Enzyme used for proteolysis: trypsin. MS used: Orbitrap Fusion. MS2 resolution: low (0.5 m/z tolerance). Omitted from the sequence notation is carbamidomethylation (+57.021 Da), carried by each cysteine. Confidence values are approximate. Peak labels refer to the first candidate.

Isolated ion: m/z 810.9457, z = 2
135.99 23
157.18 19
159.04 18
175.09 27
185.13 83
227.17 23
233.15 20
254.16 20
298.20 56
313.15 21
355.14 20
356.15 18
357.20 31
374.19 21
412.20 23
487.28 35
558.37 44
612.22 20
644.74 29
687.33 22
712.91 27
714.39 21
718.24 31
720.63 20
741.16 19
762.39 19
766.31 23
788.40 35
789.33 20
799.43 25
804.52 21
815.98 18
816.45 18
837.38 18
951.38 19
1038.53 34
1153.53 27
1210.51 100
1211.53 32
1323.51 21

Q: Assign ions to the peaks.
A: 374.19 -> y3 +QVK, 487.28 -> y4 +L, 558.37 -> y5 +A, 687.33 -> y6 +E, 788.40 -> y7 +T, 951.38 -> y8 +Y, 1038.53 -> y9 +S, 1153.53 -> y10 +D, 1210.51 -> y11 +G, 1323.51 -> y12 +L, 185.13 -> b2 +IA, 298.20 -> b3 +L, 357.20 -> y3-NH3, 157.18 -> a2, 135.99 -> immonium Y, 789.33 -> y7 isotope, 1211.53 -> y11 isotope

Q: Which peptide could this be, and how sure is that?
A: IALLGDSYTEALQVK
Est. probability: 99%

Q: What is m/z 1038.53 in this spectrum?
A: The peak at m/z 1038.53 belongs to y9, i.e. the last 9 residues (SYTEALQVK), charge 1+.